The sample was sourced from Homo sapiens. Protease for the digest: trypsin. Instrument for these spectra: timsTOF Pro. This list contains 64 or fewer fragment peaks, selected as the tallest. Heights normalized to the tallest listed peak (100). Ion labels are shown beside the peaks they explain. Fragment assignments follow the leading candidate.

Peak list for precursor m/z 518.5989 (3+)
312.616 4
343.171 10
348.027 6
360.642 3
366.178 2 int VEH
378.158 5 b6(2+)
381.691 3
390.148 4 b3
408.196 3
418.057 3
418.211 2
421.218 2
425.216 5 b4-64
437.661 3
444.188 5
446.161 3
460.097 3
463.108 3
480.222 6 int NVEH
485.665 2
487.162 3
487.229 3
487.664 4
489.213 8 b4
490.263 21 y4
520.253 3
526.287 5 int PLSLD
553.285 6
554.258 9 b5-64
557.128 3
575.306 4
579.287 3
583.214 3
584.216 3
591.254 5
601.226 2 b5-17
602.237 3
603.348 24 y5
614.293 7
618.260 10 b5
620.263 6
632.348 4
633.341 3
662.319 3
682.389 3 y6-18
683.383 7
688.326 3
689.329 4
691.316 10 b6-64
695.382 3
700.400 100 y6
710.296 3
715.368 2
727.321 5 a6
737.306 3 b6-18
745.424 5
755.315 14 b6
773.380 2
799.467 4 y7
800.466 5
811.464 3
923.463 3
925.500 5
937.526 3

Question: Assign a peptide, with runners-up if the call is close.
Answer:
#1 M(ox)QNVEHVPLSLDR - near certain

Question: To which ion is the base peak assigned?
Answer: Ion: y6. m/z: 700.400. Corresponds to the last 6 residues (PLSLDR), charge 1+.

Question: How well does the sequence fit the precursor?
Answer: The theoretical value, m/z 518.5962, yields a relative error of +5.2 ppm.